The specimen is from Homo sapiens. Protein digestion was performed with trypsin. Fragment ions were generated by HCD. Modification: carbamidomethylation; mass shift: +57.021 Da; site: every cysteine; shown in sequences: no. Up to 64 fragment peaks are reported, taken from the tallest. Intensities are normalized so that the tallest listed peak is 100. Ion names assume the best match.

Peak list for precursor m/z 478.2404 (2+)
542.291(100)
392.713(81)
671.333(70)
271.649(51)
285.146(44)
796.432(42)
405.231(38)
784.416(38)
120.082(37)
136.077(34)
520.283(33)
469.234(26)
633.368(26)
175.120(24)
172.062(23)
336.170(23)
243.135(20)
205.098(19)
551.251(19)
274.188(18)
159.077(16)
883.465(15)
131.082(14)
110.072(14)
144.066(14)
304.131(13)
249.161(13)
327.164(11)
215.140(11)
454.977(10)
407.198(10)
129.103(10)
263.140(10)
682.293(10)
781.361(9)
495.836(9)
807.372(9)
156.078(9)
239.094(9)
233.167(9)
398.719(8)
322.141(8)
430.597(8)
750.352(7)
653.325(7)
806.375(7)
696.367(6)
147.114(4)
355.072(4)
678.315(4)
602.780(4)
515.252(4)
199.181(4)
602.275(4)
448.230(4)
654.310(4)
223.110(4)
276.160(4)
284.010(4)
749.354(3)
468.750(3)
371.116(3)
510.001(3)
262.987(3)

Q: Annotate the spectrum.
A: y(1) at 175.120; y(2) at 274.188; y(3) at 405.231; y(4) at 542.291; y(4)²⁺ at 271.649; y(5) at 671.333; y(5)²⁺ at 336.170; y(6) at 784.416; y(6)²⁺ at 392.713; b(1) at 172.062; b(2) at 285.146; b(4) at 551.251; b(5) at 682.293; b(6) at 781.361; y(5)-H2O at 653.325; y(5)-NH3 at 654.310; y(5)-H2O²⁺ at 327.164; a(1) at 144.066; p-H2O²⁺ at 469.234; int LE-CO at 215.140; int LE at 243.135; Imm-H at 110.072

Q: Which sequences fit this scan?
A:
* (+42.01)-ELEHMVR 99%

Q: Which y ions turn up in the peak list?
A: y1, y2, y3, y4, y5 and y6.

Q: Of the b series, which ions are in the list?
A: b1, b2, b4, b5 and b6.